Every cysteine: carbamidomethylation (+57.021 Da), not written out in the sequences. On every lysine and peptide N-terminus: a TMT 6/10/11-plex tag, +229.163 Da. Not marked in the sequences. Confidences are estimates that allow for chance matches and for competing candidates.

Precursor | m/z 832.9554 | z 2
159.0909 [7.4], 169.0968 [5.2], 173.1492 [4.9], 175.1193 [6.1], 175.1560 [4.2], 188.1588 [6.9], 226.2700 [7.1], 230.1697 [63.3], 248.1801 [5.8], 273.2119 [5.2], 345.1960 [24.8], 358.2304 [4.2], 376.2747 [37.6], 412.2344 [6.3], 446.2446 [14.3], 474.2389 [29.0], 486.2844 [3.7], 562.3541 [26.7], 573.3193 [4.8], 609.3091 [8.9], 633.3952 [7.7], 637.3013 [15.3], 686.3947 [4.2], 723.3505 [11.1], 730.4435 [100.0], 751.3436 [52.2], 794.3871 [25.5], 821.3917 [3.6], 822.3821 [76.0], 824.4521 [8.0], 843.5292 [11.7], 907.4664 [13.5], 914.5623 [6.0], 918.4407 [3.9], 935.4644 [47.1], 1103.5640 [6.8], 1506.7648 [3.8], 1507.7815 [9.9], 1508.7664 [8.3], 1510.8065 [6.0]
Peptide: DEYNALPAWK - 0.99
Modified residues: only the fixed ones; Formula: C72[13C]8H119N15[15N]2O21; Calculated mass: 1663.8976 Da; Backbone bonds with an ion: 9 of 9; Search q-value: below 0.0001; Protein's organism: Homo sapiens; Precursor neutral mass: 1663.896 Da
Ion assignments: 730.4435 y4; 822.3821 b5; 230.1697 whole tag; 751.3436 b4; 935.4644 b6; 376.2747 y1; 474.2389 b2; 562.3541 y2; 794.3871 a5; 345.1960 b1; 637.3013 b3; 446.2446 a2; 907.4664 a6; 843.5292 y5; 723.3505 a4; 609.3091 a3; 633.3952 y3; 159.0909 imm. W; 1103.5640 b8; 914.5623 y6; 169.0968 int(PA); 918.4407 b6-NH3

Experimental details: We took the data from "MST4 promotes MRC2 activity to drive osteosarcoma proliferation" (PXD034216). The sample was sourced from Homo sapiens. Experimental condition: strain: SaOS-2; material: osteosarcoma cells; tmt mix: MST4 overexpression and empty vector control, three replicates each. Proteins were digested with trypsin. Spectra from Orbitrap Fusion, fragmentation method HCD.